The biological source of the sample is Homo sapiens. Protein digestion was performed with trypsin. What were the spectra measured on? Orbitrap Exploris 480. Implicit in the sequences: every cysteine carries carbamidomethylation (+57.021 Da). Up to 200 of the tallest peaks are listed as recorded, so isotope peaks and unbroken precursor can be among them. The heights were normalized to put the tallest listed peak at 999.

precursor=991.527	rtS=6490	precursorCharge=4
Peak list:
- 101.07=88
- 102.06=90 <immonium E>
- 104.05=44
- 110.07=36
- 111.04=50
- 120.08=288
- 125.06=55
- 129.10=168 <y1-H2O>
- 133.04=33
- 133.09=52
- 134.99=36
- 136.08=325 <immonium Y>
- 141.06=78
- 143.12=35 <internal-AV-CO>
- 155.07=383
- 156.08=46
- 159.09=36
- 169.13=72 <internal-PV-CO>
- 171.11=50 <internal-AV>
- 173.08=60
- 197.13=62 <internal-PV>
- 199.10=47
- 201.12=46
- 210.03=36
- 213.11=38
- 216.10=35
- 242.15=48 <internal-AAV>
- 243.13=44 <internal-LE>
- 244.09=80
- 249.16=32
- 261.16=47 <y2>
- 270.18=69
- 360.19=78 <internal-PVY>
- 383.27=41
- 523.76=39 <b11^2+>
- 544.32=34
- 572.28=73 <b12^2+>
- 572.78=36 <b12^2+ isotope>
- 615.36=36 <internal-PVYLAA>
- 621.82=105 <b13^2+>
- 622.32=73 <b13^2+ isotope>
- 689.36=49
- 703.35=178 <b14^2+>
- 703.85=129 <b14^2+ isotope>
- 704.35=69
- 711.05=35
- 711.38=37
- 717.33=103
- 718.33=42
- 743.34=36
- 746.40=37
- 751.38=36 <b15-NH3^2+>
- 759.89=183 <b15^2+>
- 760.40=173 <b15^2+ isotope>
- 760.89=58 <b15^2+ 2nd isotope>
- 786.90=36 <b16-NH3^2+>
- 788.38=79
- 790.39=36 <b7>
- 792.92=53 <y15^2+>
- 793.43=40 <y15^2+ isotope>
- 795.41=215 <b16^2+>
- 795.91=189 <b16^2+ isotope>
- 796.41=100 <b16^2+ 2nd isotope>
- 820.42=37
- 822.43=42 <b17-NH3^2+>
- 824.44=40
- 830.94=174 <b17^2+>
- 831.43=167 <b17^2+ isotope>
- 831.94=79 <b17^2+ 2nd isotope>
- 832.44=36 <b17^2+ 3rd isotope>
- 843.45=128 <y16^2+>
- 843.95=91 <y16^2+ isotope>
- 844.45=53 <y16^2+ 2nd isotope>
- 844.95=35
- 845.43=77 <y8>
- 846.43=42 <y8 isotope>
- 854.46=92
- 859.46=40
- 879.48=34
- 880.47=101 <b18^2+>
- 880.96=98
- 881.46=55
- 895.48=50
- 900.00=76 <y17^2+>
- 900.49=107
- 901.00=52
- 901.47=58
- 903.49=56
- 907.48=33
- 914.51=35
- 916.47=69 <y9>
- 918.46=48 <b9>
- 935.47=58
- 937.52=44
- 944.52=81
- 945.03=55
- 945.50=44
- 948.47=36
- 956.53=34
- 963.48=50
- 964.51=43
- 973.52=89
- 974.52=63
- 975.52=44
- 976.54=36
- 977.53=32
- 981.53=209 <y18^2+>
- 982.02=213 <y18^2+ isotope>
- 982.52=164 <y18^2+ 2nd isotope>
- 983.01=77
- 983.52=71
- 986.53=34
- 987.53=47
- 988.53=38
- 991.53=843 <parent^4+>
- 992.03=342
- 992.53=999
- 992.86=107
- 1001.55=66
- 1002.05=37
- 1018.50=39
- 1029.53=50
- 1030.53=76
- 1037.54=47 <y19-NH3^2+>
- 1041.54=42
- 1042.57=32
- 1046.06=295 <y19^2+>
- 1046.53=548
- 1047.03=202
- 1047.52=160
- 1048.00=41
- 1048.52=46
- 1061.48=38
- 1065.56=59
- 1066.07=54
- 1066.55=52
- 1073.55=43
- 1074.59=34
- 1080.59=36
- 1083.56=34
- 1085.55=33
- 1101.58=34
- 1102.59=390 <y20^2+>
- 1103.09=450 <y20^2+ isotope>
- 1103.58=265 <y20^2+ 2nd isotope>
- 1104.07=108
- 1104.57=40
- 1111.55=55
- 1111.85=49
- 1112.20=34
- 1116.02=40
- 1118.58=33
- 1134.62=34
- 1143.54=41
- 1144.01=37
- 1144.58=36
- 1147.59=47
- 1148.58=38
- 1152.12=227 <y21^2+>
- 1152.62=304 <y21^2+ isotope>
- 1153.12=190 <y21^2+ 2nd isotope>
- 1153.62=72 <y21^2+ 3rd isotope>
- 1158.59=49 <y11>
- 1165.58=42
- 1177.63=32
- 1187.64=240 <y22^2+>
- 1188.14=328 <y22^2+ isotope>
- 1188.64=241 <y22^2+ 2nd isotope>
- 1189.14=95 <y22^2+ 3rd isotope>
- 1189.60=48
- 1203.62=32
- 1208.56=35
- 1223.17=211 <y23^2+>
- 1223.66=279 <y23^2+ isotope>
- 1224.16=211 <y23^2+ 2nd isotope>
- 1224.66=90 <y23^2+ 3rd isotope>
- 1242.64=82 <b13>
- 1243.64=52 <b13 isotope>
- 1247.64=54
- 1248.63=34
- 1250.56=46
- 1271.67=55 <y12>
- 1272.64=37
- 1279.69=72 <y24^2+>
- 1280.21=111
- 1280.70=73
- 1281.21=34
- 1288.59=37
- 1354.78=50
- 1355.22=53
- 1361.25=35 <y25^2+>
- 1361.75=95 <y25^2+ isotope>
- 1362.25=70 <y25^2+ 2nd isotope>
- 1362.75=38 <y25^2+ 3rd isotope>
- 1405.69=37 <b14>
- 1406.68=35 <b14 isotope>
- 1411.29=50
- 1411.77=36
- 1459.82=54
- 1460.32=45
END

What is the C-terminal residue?
K (lysine).

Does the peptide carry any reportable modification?
No modification to report.

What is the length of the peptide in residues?
Length: 38 residues.

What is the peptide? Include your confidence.
GNYAERVGAGAPVYLAAVLEYLTAEILELAGNAARDNK [99%]

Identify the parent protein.
Histone H2A type 1-C (H2AC6, Q93077), residues 38 to 75 (shared; other genes: 5).

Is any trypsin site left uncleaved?
Number missed: 2, directly after R6 and R35.

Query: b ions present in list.
b7, b9, b11, b12, b13, b14, b15, b16, b17 and b18.